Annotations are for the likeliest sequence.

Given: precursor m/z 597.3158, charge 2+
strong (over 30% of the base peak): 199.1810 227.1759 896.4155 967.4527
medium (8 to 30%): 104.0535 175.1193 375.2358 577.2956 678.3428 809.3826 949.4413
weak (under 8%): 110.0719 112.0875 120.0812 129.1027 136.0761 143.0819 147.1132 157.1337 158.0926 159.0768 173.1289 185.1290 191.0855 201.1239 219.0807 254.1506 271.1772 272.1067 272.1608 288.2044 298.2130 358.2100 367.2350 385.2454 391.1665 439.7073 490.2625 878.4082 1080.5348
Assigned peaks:
  175.1193 y_1
  288.2044 y_2
  375.2358 y_3
  490.2625 y_4
  577.2956 y_5
  678.3428 y_6
  809.3826 y_7
  896.4155 y_8
  967.4527 y_9
  1080.5348 y_10
  227.1759 b_2
  298.2130 b_3
  385.2454 b_4
  158.0926 y_1-NH3
  271.1772 y_2-NH3
  358.2100 y_3-NH3
  878.4082 y_8-H2O
  439.7073 y_8-H2O²⁺
  949.4413 y_9-H2O
  367.2350 b_4-H2O
  199.1810 a_2
  157.1337 int. IA-CO
  159.0768 int. AS
  173.1289 int. SL-CO
  185.1290 int. IA
  191.0855 int. SM-CO
  201.1239 int. SL
  219.0807 int. SM
  254.1506 int. IAS-H2O
  272.1608 int. IAS
  391.1665 int. ASMT
  104.0535 imm(M)
  112.0875 imm(R-NH3)
Possible sequences: {"LIASMTSDSLR": "99%"}
Mods: none
Chemical formula: C49H88N14O18S
Theoretical neutral mass: 1192.6122 Da
Precursor error: +4.1 ppm
Cleavages seen: 10 of 10
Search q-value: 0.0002
Precursor neutral mass: 1192.617 Da

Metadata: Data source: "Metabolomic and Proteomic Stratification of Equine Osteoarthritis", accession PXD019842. This sample is of Equus caballus origin. Synovial fluid from horses with varying osteoarthritis severity was analysed by label-free proteomics, both native and after ProteoMiner depletion. The study aims to find protein markers that stratify osteoarthritis severity. Sample conditions: material: synovial fluid; extract: ProteoMiner depleted. Digest: trypsin. Acquisition instrument: Q Exactive.